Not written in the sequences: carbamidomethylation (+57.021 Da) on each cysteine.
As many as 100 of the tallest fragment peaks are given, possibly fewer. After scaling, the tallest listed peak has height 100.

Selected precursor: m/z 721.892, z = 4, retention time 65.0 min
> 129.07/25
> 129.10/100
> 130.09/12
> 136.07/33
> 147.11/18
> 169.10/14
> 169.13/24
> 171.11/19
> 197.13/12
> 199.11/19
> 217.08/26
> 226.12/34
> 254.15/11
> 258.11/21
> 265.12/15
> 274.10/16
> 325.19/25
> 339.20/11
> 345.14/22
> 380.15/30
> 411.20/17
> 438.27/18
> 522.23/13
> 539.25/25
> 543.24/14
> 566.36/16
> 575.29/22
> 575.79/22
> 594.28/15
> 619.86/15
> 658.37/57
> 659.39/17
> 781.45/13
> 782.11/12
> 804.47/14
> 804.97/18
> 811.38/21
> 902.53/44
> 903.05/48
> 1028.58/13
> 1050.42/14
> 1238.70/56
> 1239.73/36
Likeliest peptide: AGESPTPAGNAQPVGALKPIGNAKPAETLK (probable, 90%)
Modified residues: none; Elemental formula: C126H210N36O41; Calculated mass: 2883.5454 Da; Intensity explained: 57%; Bond coverage: 10 of 29; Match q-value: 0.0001; Protein match: Myosin light chain kinase, smooth muscle (Mylk, D3ZFU9); Protein positions: 1003-1032; Order not fixed by the main ion series: A1-G2, P5-T6, P7-Q12, P13-V14, G15-K18, P19-I20, G21-K24, P25-L29
Labelled peaks: 147.11 = y1, 658.37 = y6, 1028.58 = y10, 1238.70 = y12, 619.86 = y12++, 804.47 = y16++, 902.53 = y18++, 781.45 = y24+++, 129.07 = b2, 258.11 = b3, 345.14 = b4, 543.24 = b6, 129.10 = y1-H2O, 130.09 = y1-NH3, 226.12 = internal PAG, 254.15 = internal PVG, 274.10 = internal GES, 325.19 = internal QPV, 411.20 = internal NAQP, 438.27 = internal PVGAL, 539.25 = internal PAGNAQ, 804.97 = y16++ isotope

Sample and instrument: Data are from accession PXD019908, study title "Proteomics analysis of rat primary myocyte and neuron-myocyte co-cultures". Origin (species): Rattus norvegicus. Peptides were produced with trypsin as the protease. Spectra from Q Exactive.